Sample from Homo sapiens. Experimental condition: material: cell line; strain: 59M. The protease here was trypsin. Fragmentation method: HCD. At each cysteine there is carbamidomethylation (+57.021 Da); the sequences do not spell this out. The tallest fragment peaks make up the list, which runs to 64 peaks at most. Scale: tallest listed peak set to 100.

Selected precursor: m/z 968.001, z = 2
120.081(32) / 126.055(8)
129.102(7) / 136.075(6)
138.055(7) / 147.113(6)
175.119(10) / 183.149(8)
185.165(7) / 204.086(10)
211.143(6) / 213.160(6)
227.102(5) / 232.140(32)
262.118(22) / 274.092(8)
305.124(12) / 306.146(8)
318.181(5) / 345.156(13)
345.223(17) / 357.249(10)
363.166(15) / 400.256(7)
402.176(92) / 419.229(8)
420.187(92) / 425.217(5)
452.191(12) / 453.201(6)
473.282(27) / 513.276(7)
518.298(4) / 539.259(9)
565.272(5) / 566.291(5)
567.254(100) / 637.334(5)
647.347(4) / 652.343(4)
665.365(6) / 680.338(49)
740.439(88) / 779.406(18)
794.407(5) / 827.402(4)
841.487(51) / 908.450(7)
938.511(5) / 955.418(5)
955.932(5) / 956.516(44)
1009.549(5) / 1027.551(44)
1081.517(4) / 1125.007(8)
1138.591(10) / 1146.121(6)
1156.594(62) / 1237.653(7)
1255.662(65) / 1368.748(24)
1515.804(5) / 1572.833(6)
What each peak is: imm F = 120.081 | y1 = 175.119 | internal IV-28 = 185.165 | internal IV = 213.160 | y2 = 232.140 | b2 = 262.118 | internal FTG = 306.146 | internal GFI = 318.181 | b3-18 = 345.156 | y3 = 345.223 | b3 = 363.166 | b4-18 = 402.176 | internal TGFI = 419.229 | b4 = 420.187 | y4 = 473.282 | a5 = 539.259 | b5 = 567.254 | a6 = 652.343 | b6 = 680.338 | y7 = 740.439 | b7 = 779.406 | y8 = 841.487 | b8 = 908.450 | y9-18 = 938.511 | y9 = 956.516 | y10-18 = 1009.549 | y10 = 1027.551 | y11-18 = 1138.591 | y11 = 1156.594 | y12-18 = 1237.653 | y12 = 1255.662 | y13 = 1368.748 | y14 = 1515.804 | y15 = 1572.833
Peptide: (carb)-AFTGFIVEADTPGIQIGR
Confidence: 99%
Modifications: carbamylation on the N-terminus | Calculated mass: 1933.9898 Da | Explained intensity: 83% | Cleavages seen: 14 of 17 | Source protein: Medium-chain specific acyl-CoA dehydrogenase, mitochondrial (ACADM, P11310) | Taxon: Homo sapiens | Observed mass: 1933.987 Da | Stretches of unproven order: A1-F2, P12-I14